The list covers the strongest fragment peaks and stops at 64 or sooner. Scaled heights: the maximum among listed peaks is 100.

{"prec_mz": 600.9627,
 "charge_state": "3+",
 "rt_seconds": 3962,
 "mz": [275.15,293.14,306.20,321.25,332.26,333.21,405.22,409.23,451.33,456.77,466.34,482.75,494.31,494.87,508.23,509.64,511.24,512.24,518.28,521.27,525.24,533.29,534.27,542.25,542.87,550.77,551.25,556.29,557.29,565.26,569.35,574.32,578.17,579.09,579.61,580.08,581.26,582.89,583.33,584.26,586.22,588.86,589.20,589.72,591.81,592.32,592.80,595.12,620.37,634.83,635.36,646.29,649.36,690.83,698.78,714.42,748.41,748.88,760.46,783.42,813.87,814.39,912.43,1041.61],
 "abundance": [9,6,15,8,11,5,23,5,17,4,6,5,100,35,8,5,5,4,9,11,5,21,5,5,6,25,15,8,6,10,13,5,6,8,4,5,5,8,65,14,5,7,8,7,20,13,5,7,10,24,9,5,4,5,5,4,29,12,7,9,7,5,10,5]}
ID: [TMTpro]-AEDYEENLQVMR
P(correct): 0.90
Elemental formula: C70[13C]7H122N18[15N]2O27S
Monoisotopic mass: 1799.8685 Da
Mass error: -1.2 ppm
Matched intensity: 27%
Peak identities:
- 306.20: y(2)
- 405.22: y(3)
- 521.27: b(6)²⁺
- 533.29: y(4)
- 534.27: y(4)+i
- 569.35: b(7)-H2O²⁺
- 592.32: a(3)
- 620.37: b(3)
- 634.83: b(8)²⁺
- 646.29: y(5)
- 748.41: b(10)²⁺
- 760.46: y(6)
- 783.42: b(4)
- 813.87: b(11)²⁺
- 912.43: b(5)
- 1041.61: b(6)

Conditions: The sample analysed here came from Homo sapiens. Conditions of this sample: strain: Ramos; material: cells; extract: streptavidin enrichment of probe-labelled proteins (protein-directed ABPP); method: TMT multiplex, MS3, Orbitrap; multiplexed conditions: DMSO or competitors FWG-1A, FWG-1B, FWG-2A, FWG-2B (50 µM, 3 h) followed by alkyne probes FWG-3A, FWG-3B, FWG-4A, FWG-4B (10 µM, 1 h); fraction: 03. Cleavage enzyme: trypsin. Precursor fragmentation: CID. The fragment scans are low resolution (about ±0.5 m/z).